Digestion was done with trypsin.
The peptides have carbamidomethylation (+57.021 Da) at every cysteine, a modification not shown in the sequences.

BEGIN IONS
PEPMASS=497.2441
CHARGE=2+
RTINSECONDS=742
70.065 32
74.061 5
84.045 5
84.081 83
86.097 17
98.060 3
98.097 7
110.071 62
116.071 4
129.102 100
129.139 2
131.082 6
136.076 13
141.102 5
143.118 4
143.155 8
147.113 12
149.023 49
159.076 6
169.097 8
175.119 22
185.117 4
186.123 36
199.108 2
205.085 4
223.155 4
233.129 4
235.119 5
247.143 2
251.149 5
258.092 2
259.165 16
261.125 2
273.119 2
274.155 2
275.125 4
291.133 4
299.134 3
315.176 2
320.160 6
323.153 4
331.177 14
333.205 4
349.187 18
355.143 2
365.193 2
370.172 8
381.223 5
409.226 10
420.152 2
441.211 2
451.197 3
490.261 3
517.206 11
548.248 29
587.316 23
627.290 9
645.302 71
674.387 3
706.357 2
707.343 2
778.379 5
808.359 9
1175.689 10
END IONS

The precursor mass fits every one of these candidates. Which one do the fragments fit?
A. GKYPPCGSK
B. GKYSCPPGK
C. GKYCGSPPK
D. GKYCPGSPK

A. Count of matched b and y ions: 8 for A, 6 for B, 6 for C and 6 for D.

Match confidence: firm, 99%
Identified fragments: 129.102 y1-H2O, 84.081 immonium K-NH3, 645.302 y6, 186.123 b2, 70.065 immonium P, 548.248 y5, 349.187 b3, 331.177 b3-H2O, 136.076 immonium Y, 147.113 y1, 627.290 y6-H2O, 808.359 y7, 169.097 b2-NH3, 323.153 y6(2+), 451.197 y4, 355.143 internal PPC